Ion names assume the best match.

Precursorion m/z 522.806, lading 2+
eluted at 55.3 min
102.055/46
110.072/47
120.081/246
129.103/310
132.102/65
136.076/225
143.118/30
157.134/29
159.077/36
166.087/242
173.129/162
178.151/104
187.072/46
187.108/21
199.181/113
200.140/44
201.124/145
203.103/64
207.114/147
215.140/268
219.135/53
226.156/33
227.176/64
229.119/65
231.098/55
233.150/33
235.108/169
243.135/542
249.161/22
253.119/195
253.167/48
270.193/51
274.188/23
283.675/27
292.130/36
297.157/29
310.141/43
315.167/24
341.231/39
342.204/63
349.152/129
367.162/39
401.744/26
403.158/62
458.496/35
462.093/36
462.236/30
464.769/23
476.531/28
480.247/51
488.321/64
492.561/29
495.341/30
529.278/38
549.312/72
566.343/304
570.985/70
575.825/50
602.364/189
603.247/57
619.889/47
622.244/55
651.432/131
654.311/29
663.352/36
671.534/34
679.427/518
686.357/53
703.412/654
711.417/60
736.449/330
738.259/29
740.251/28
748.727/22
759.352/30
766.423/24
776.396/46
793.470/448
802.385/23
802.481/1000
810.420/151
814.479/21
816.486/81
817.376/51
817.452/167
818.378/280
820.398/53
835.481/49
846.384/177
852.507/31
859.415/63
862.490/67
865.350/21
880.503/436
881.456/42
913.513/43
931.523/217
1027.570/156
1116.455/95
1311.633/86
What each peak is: 102.055 [immonium E], 215.140 [a2], 243.135 [b2], 274.188 [y2], 297.157 [int VTN-H2O], 315.167 [int VTN], 342.204 [b3], 401.744 [y7++], 488.321 [y4], 602.364 [y5], 703.412 [y6], 802.481 [y7], 913.513 [y8-H2O], 931.523 [y8]
Candidates, best first:
1) LEVTNTIRV (confidence 99%)
Molecular formula: C45H81N13O15 | Theoretical neutral mass: 1043.5975 Da | Cleavages seen: 6 of 8 | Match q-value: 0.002 | From protein: Protein mono-ADP-ribosyltransferase PARP14 (PARP14, Q460N5) | Position in protein: 224-232 | Protein's organism: Homo sapiens | Neutral mass: 1043.597 Da | Stretches of unproven order: T6-I7, R8-V9

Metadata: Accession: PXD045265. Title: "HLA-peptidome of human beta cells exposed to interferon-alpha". The origin of the sample is Homo sapiens. The sample: strain: ECN90 beta-cell line; material: pancreatic beta cells; treatment: interferon-alpha; fraction: even HPLC fractions pool. Take into account that no protease digestion was applied to these peptides. Instrument of acquisition: Q Exactive HF.